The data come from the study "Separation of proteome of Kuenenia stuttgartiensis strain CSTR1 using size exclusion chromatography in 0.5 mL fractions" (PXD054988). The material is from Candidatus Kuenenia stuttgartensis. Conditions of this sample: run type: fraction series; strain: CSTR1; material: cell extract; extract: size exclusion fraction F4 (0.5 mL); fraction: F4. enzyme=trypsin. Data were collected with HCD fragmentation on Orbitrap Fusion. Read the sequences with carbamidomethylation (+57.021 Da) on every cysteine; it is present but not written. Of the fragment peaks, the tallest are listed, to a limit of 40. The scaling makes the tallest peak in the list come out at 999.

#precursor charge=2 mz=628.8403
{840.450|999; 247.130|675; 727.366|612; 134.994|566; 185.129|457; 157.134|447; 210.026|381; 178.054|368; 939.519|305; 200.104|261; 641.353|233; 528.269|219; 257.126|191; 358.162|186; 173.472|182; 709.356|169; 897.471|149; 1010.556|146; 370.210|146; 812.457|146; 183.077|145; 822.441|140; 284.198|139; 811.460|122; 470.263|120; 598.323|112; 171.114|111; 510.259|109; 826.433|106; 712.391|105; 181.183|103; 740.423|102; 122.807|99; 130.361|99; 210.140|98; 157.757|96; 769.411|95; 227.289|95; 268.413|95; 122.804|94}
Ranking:
1. AQGILDEIVALD (prob. 99%)
Mods: none
Chemical formula: C55H93N13O20
Monoisotopic mass: 1255.6660 Da
Mass error: +0.1 ppm
Explained intensity: 62%
Protein: Putative hydroxylamine oxidoreductase hao (hao, Q1Q5N7)
Location: 411-422
Protein's organism: Kuenenia stuttgartiensis
Neutral mass: 1255.666 Da
Cleavage: one end was not made by the enzyme
Order not fixed by the main ion series: A1-Q2, L5-D6, L11-D12
Assignments: {"b8": 840.450, "y2": 247.130, "b7": 727.366, "internal-AL": 185.129, "internal-AL-CO": 157.134, "b9": 939.519, "b2": 200.104, "y6-H2O": 641.353, "b3": 257.126, "internal-LDE": 358.162, "b7-H2O": 709.356, "b10": 1010.556, "b4": 370.210, "a8": 812.457, "b2-NH3": 183.077, "b8-H2O": 822.441, "internal-GIL": 284.198, "b6": 598.323, "internal-GI": 171.114}